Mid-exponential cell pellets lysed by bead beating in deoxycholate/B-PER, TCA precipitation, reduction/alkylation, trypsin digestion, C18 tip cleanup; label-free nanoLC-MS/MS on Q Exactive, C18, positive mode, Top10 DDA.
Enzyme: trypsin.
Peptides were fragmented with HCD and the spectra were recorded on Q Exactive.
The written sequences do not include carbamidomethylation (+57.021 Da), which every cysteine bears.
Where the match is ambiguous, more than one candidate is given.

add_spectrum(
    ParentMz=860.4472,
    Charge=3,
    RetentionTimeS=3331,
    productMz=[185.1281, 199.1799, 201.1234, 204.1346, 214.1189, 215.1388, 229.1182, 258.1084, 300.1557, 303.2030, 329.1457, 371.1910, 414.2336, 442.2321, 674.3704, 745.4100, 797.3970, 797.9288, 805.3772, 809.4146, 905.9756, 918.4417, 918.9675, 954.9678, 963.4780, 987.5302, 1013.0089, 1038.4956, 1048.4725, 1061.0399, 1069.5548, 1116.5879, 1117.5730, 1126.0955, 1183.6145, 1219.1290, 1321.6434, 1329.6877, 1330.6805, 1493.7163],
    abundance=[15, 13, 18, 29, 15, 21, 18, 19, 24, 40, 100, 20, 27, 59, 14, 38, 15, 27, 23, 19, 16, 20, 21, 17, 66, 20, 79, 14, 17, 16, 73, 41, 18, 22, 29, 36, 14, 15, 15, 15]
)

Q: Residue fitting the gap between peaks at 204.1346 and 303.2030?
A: Gap: 99.0684 | Match: valine (V) | Residue mass: 99.0684

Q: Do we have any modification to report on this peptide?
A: Nope.

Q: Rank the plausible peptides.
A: AAADIIVDTDHKNVEEIAEEIVGK, probability 99%

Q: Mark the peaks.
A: 185.1281 = int. IA; 201.1234 = int. DI-CO; 204.1346 = y2; 214.1189 = b3; 229.1182 = int. DI; 258.1084 = int. AAD; 300.1557 = int. ADI; 303.2030 = y3; 329.1457 = b4; 371.1910 = int. AADI; 414.2336 = a5; 442.2321 = b5; 674.3704 = y6; 745.4100 = y7; 797.9288 = y14^2; 905.9756 = y16^2; 954.9678 = y17-NH3^2; 963.4780 = y17^2; 987.5302 = y9; 1013.0089 = y18^2; 1061.0399 = y19-NH3^2; 1069.5548 = y19^2; 1116.5879 = y10; 1117.5730 = y20-NH3^2; 1126.0955 = y20^2; 1183.6145 = y21^2; 1219.1290 = y22^2; 1329.6877 = y12; 1330.6805 = y12+i

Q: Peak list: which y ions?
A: y2, y3, y6, y7, y9, y10, y12, y14, y16, y17, y18, y19, y20, y21 and y22.